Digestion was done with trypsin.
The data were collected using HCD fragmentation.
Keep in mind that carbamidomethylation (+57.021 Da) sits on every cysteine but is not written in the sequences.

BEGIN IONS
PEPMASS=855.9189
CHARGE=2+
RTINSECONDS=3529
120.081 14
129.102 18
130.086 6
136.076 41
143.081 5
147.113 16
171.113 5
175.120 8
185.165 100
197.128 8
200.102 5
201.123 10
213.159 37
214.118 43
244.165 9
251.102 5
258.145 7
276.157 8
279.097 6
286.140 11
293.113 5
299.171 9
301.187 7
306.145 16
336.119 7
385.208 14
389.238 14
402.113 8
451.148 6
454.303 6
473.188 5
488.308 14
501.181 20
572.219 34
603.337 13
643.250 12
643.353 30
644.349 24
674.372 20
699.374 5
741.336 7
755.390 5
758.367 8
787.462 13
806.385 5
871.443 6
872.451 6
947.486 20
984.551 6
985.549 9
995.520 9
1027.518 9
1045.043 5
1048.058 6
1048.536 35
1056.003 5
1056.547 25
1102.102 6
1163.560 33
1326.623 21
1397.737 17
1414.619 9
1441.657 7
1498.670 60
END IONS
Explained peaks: y1 +K at 147.113; y2 +E at 276.157; y3 +L at 389.238; y4 +V at 488.308; y5 +D at 603.337; y6 +A at 674.372; y7 +L at 787.462; y8 +C at 947.486; y9 +T at 1048.536; y10 +D at 1163.560; y11 +Y at 1326.623; y12 +D at 1441.657; y13 +G at 1498.670; y14^2+ +I at 806.385; b2 +VI at 213.159; b4 +GD at 385.208; y1-H2O at 129.102; y1-NH3 at 130.086; y2-H2O at 258.145; y13-NH3^2+ at 741.336; a2 at 185.165; internal IG at 171.113; internal DY-CO at 251.102; internal DY at 279.097; internal IGD at 286.140; internal GDY at 336.119; internal GDYD at 451.148; Y immonium at 136.076
Ranked matches:
1) VIGDYDTCLADVLEK (confidence 99%)
PTMs: only the fixed ones | Chemical formula: C74H119N17O27S | Theoretical neutral mass: 1709.8182 Da | Mass error: +2.9 ppm | Intensity explained: 57% | Bond coverage: 14 of 14